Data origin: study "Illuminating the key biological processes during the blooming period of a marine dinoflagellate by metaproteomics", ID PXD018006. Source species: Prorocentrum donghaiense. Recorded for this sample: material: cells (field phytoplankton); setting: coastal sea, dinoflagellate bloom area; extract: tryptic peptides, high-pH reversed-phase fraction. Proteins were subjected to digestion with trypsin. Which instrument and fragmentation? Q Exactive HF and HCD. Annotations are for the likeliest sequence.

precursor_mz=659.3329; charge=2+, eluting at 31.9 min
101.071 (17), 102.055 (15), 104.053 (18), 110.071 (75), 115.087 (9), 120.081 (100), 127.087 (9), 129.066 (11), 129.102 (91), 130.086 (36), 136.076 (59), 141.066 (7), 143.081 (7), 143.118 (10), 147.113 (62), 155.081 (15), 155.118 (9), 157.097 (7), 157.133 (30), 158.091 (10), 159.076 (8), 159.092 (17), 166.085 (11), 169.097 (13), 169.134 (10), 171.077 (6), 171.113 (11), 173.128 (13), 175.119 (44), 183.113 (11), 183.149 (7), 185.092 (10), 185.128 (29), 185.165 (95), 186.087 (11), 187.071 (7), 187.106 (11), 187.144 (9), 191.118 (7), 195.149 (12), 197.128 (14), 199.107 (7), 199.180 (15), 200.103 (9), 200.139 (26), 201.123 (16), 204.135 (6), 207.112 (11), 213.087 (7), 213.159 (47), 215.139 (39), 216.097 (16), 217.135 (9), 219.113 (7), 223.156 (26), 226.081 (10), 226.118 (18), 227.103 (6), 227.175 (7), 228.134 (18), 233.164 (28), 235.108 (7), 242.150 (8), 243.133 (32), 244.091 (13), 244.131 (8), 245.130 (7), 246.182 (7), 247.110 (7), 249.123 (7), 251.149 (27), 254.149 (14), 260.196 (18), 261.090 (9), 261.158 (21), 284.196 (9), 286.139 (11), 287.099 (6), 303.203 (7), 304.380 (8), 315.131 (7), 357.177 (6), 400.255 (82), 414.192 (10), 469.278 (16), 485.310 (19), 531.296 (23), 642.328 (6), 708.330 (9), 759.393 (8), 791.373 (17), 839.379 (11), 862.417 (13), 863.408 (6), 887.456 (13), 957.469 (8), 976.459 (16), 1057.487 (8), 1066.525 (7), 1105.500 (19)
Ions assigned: 147.113 -> y1 +K, 246.182 -> y2 +V, 303.203 -> y3 +G, 400.255 -> y4 +P, 531.296 -> y5 +M, 791.373 -> y7 +ME, 862.417 -> y8 +A, 976.459 -> y9 +N, 1105.500 -> y10 +E, 213.159 -> b2 +VL, 129.102 -> y1-H2O, 130.086 -> y1-NH3, 642.328 -> y6-H2O, 195.149 -> b2-H2O, 185.165 -> a2, 254.149 -> internal PGV, 315.131 -> internal ENA, 357.177 -> internal LEN, 102.055 -> imm. E, 104.053 -> imm. M
Sequence: VLENAMEMPGVK (confident)
Molecular formula: C56H96N14O18S2 | Calculated mass: 1316.6468 Da | Mass error: +3.3 ppm | Intensity explained: 33% | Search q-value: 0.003 | Source protein: Tetratricopeptide repeat protein 21B (PCOR1329_LOCUS54919, A0ABN9V9T1) | Neutral mass: 1316.651 Da | Order not fixed by the main ion series: V1-L2, M6-E7